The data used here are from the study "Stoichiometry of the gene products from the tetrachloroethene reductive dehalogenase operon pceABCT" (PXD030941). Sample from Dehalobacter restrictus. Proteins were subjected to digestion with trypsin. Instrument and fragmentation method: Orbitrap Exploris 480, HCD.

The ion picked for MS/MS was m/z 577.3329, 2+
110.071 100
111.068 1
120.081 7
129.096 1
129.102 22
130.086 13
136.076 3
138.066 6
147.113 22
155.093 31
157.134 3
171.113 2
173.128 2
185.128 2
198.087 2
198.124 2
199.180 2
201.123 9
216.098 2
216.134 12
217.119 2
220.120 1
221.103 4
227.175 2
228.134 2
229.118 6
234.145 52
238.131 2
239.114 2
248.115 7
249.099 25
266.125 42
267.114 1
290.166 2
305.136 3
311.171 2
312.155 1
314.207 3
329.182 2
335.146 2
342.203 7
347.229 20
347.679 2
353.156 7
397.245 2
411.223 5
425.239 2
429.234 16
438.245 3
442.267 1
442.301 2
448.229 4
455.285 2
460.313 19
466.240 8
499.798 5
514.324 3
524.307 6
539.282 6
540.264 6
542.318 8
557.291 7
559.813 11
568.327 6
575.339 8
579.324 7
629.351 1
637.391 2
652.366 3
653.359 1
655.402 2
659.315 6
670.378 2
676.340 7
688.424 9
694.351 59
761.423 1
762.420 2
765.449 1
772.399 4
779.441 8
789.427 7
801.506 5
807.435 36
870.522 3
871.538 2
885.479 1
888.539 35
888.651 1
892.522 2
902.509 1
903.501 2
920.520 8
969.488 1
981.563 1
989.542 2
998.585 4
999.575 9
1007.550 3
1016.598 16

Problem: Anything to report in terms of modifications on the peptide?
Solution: None to report.

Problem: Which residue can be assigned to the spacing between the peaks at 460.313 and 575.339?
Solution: Peak-to-peak difference 115.026; matches aspartate (D), residue mass 115.027.

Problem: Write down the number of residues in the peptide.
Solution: A total of 10 residues.

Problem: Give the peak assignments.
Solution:
  110.071 imm H
  129.102 y1-H2O
  130.086 y1-NH3
  147.113 y1
  173.128 int(SI-CO)
  198.087 int(QS-H2O)
  199.180 int(IL-CO)
  201.123 int(SI)
  216.098 int(QS)
  216.134 y2-H2O
  217.119 y2-NH3
  227.175 int(IL)
  229.118 int(LD)
  234.145 y2
  238.131 a2
  248.115 b2-H2O
  249.099 b2-NH3
  266.125 b2
  290.166 b5^2
  311.171 int(QSI-H2O)
  314.207 int(SIL)
  329.182 int(QSI)
  335.146 b3-H2O
  342.203 int(ILD)
  347.229 y3
  347.679 b6^2
  353.156 b3
  429.234 int(SILD)
  438.245 a4
  442.267 int(QSIL)
  442.301 y4-H2O
  448.229 b4-H2O
  455.285 int(ILDI)
  460.313 y4
  466.240 b4
  499.798 y9-H2O^2
  568.327 p-H2O^2
  575.339 y5
  579.324 b5
  676.340 b6-H2O
  688.424 y6
  694.351 b6
  779.441 a7
  789.427 b7-H2O
  801.506 y7
  807.435 b7
  870.522 y8-H2O
  888.539 y8
  892.522 a8
  902.509 b8-H2O
  903.501 b8-NH3
  920.520 b8
  989.542 b9-H2O
  998.585 y9-H2O
  999.575 y9-NH3
  1007.550 b9
  1016.598 y9

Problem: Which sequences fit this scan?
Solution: HQSILDILSK (0.99)

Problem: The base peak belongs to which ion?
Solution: m/z: 110.071 | Ion: imm H | Description: the immonium ion of histidine

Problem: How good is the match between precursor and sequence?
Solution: From the calculated m/z, 577.3324, an error of +0.8 ppm follows.